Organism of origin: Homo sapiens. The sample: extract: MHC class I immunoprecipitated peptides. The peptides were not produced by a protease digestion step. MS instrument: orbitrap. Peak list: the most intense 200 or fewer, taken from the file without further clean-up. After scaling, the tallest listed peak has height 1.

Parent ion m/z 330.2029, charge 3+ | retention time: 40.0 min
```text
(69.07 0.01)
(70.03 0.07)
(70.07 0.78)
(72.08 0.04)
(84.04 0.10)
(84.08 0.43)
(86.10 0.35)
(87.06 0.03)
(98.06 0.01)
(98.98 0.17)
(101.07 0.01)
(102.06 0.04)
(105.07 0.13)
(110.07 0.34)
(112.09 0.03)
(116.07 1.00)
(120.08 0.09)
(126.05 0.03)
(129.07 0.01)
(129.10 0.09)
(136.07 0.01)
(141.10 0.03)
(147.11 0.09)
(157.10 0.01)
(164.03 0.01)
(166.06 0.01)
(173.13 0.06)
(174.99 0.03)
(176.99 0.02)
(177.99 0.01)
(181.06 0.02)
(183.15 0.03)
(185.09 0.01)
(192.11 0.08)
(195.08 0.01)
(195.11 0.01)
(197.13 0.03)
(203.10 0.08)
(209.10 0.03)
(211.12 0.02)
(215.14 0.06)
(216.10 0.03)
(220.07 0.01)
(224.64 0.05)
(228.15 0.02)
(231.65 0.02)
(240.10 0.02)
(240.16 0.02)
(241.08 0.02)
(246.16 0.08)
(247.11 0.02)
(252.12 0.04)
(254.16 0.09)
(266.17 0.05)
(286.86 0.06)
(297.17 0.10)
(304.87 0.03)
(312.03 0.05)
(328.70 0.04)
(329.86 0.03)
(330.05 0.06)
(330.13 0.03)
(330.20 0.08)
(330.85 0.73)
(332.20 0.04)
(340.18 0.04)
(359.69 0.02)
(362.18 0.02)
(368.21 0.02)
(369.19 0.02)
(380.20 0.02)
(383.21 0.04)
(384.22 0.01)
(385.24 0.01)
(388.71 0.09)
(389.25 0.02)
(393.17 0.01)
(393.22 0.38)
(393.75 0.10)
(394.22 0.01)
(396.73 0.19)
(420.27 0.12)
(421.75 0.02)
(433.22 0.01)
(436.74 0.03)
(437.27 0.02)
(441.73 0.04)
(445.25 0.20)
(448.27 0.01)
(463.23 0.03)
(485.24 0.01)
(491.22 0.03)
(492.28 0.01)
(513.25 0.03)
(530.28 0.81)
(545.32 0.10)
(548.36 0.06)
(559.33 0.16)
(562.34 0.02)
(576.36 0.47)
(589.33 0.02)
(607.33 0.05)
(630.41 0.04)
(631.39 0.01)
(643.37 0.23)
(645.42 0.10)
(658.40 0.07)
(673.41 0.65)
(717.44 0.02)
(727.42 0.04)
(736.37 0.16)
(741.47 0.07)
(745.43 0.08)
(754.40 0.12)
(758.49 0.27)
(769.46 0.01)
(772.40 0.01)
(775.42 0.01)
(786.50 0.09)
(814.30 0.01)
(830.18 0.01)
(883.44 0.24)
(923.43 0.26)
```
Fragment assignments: 70.07 [imm. P], 84.08 [imm. K-NH3], 86.10 [imm. L/I], 98.06 [y1-H2O], 105.07 [b2-NH3²⁺], 112.09 [imm. R-NH3], 116.07 [y1], 185.09 [y2-H2O], 203.10 [y2], 231.65 [b4-NH3²⁺], 240.16 [b4²⁺], 330.20 [parent³⁺], 385.24 [b7-NH3²⁺], 393.75 [b7²⁺], 421.75 [y8-H2O²⁺], 437.27 [b8²⁺], 448.27 [internal PRPP], 492.28 [y5-H2O], 545.32 [internal PRPPP], 548.36 [a5], 559.33 [b5-NH3], 576.36 [b5], 589.33 [y6-H2O], 645.42 [a6], 673.41 [b6], 745.43 [y7-H2O], 786.50 [b7]
Sequences that fit:
#1 KPRPPPLSP (98%)
Modified residues: none
Molecular formula: C46H77N13O11
Theoretical neutral mass: 987.5866 Da
Precursor error: +0.3 ppm
Share of listed intensity explained: 41%
Bond coverage: 5 of 8
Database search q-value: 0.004
Source protein: Cdc42-interacting protein 4 (TRIP10, Q15642)
Residues: 328-336
Order taken from the database: K1-P4